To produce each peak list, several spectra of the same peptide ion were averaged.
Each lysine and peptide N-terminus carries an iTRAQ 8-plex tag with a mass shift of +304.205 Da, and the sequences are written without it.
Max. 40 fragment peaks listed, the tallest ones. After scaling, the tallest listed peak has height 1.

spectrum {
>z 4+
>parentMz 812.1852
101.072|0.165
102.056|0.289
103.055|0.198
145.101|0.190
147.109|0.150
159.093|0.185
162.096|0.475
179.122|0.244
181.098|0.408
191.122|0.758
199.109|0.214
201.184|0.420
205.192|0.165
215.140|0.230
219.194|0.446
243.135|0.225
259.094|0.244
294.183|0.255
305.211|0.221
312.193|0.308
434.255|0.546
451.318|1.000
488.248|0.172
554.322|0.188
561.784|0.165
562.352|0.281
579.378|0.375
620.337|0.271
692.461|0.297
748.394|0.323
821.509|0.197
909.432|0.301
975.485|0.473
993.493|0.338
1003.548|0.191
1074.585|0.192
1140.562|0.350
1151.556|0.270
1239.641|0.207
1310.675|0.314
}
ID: EWQSGTFVAPTLIELDDFAELQK (99%)
Bond coverage: 11 of 22 | Protein match: Bifunctional protein PutA (putA, P09546) | Residues: 995-1017 | Residues the ladder does not order: S4-T6, P10-A19
Peaks accounted for: 101.072 imm(Q) | 102.056 imm(E) | 159.093 imm(W) | 181.098 int PT-H2O | 199.109 int PT | 215.140 int TL | 243.135 int IE | 294.183 int PTL-H2O | 305.211 cleaved tag | 312.193 int PTL | 434.255 b1 | 451.318 y1 | 554.322 int PTLIE | 562.352 y2-NH3 | 579.378 y2 | 620.337 b2 | 692.461 y3 | 748.394 b3 | 821.509 y4 | 975.485 b6-H2O | 993.493 b6 | 1140.562 b7 | 1239.641 b8 | 1310.675 b9

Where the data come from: Source organism: Escherichia coli. Fragmented by HCD.